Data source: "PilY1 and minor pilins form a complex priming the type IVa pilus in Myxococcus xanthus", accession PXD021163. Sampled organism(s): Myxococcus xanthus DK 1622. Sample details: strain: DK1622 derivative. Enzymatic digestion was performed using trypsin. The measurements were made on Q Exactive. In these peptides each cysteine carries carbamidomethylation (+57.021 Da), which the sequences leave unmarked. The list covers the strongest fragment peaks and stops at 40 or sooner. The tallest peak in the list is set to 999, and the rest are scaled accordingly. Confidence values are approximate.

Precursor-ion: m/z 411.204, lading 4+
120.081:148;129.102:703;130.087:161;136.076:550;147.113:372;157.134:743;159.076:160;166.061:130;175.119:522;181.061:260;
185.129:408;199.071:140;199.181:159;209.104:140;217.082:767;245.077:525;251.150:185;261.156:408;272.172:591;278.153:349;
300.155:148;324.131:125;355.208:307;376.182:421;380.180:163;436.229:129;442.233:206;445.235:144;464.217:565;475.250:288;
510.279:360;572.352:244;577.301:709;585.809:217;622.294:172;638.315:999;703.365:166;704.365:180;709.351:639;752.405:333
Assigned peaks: 175.119 -> y1 | 272.172 -> y2 | 510.279 -> y4 | 752.405 -> y6 | 445.235 -> y7^2 | 442.233 -> y11^3 | 622.294 -> y5-17 | 436.229 -> y7-18^2 | 585.809 -> y10-17^2
Rank 1: MDAHQGLHIETHPR, 90%
Elemental formula: C69H108N24O21S; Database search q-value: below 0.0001; Observed mass: 1640.787 Da; Order not fixed by the main ion series: M1-A3, H4-L7, I9-E10, T11-H12